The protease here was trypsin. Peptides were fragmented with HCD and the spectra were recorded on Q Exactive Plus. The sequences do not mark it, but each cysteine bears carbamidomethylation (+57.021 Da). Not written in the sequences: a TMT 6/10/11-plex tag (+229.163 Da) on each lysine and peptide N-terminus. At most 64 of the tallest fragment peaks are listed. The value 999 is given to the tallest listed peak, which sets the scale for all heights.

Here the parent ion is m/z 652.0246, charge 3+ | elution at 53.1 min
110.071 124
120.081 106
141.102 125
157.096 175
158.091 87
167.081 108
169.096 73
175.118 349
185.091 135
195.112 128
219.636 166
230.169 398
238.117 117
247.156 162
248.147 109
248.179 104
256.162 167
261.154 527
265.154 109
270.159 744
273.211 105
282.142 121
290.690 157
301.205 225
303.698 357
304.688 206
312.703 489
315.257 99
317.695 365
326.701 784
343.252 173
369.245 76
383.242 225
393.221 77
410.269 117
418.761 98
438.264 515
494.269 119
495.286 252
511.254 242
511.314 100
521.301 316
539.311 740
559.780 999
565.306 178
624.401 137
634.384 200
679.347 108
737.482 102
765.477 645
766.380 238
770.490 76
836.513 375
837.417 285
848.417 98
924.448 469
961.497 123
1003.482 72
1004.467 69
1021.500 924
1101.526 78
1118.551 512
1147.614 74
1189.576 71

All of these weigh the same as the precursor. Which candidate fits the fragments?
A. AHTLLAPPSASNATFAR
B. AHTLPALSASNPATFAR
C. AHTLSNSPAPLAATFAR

It is A, AHTLLAPPSASNATFAR. Ion types: b and y; matched: 22 for A, 12 for B and 10 for C.

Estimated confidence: high
Ions assigned: {"y_1": 175.118, "y_3": 393.221, "y_4": 494.269, "y_5": 565.306, "y_6": 679.347, "y_7": 766.380, "y_8": 837.417, "y_9": 924.448, "y_10": 1021.500, "y_10^2": 511.254, "y_11": 1118.551, "y_11^2": 559.780, "b_1": 301.205, "b_2": 438.264, "b_2^2": 219.636, "b_3": 539.311, "b_3^2": 270.159, "b_4^2": 326.701, "b_5": 765.477, "b_5^2": 383.242, "b_6": 836.513, "b_6^2": 418.761, "y_1-NH3": 158.091, "y_10-H2O": 1003.482, "y_10-NH3": 1004.467, "y_11-NH3": 1101.526, "b_3-H2O": 521.301, "b_3-H2O^2": 261.154, "b_4-H2O": 634.384, "b_4-H2O^2": 317.695, "a_1": 273.211, "a_2": 410.269, "a_3": 511.314, "a_5": 737.482, "AP-CO internal": 141.102, "PS-CO internal": 157.096, "PS-H2O internal": 167.081, "AP internal": 169.096, "PS internal": 185.091, "PP internal": 195.112, "PPS internal": 282.142, "H immonium": 110.071, "F immonium": 120.081, "cleaved tag": 230.169}